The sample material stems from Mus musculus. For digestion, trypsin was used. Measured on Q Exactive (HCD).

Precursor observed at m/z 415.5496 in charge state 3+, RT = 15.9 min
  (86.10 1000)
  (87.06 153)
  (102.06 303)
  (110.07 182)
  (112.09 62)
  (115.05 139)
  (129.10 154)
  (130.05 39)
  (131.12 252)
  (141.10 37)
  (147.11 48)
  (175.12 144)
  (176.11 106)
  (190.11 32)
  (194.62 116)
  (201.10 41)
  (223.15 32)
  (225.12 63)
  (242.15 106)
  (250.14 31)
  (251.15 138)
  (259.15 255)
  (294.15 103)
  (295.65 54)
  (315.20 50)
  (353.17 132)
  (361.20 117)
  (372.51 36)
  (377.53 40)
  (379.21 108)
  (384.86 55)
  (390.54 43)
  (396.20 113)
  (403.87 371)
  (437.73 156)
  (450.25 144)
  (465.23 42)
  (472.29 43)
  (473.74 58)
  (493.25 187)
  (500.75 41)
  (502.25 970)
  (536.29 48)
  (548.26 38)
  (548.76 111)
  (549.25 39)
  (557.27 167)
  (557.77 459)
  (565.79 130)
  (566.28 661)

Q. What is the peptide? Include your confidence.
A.
1. LQEK(+114.04)DEGRR (fairly confident, 95%)

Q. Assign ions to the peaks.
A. 175.12 -> y1 +R, 194.62 -> y3++ +GR, 259.15 -> y4++ +E, 437.73 -> y6++ +K(+114.04)D, 502.25 -> y7++ +E, 566.28 -> y8++ +Q, 242.15 -> b2 +LQ, 250.14 -> y4-H2O++, 493.25 -> y7-H2O++, 557.27 -> y8-H2O++, 557.77 -> y8-NH3++, 225.12 -> b2-NH3, 86.10 -> imm L/I, 102.06 -> imm E, 112.09 -> imm R-NH3

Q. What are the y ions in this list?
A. y1, y3, y4, y6, y7 and y8.

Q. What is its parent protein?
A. ATP-binding cassette sub-family G member 1 (Abcg1, Q64343), residues 186 to 194.

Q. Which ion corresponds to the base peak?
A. m/z 86.10 = imm L/I; the immonium ion of leucine or isoleucine.